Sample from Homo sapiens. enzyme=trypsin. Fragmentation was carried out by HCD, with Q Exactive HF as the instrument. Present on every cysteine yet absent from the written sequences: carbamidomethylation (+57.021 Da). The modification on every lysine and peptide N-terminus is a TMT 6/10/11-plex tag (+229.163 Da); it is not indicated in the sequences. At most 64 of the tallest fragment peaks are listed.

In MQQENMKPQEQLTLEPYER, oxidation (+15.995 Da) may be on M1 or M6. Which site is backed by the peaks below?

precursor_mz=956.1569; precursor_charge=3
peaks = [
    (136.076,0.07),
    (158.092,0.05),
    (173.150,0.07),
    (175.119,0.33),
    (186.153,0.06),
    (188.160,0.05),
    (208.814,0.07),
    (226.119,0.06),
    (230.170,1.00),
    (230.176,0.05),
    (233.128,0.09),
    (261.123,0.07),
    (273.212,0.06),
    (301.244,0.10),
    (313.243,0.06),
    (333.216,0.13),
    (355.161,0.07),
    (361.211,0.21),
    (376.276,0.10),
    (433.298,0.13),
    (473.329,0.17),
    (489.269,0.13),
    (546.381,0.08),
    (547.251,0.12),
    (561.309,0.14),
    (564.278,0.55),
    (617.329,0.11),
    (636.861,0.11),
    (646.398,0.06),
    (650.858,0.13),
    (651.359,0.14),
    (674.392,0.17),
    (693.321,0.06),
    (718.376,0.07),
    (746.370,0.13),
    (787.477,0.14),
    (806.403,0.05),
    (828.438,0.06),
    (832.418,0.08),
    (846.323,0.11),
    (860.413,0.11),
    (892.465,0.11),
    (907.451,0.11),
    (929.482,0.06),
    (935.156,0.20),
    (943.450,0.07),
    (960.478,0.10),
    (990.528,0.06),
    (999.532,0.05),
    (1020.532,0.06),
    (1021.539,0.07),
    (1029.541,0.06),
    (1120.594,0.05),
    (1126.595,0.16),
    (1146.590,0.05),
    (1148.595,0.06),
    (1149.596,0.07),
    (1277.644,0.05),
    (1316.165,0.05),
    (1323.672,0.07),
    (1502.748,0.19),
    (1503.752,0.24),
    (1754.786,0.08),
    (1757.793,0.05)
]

When tested against b_1 at 361.211, b_2 at 489.269 and b_4 at 746.370, the placement at M6 holds and the placement at M1 does not. The peptide is MQQENM[Oxidation]KPQEQLTLEPYER; the site is M6.

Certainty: 0.99
Peaks accounted for: 230.170 whole tag | 564.278 y_4 | 175.119 y_1 | 1503.752 y_12 M+1 | 361.211 b_1 | 1502.748 y_12 | 333.216 a_1 | 489.269 b_2 | 746.370 b_4 | 547.251 y_4-NH3 | 860.413 b_5 | 617.329 b_3 | 907.451 y_7 | 832.418 a_5 | 1149.596 y_9 M+1 | 136.076 Imm-Y | 1021.539 y_8 M+1 | 943.450 b_6-CH4SO | 718.376 a_4 | 355.161 internal-PQE | 693.321 y_5 | 1020.532 y_8 | 1148.595 y_9 | 1277.644 y_10 | 158.092 y_1-NH3 | 806.403 y_6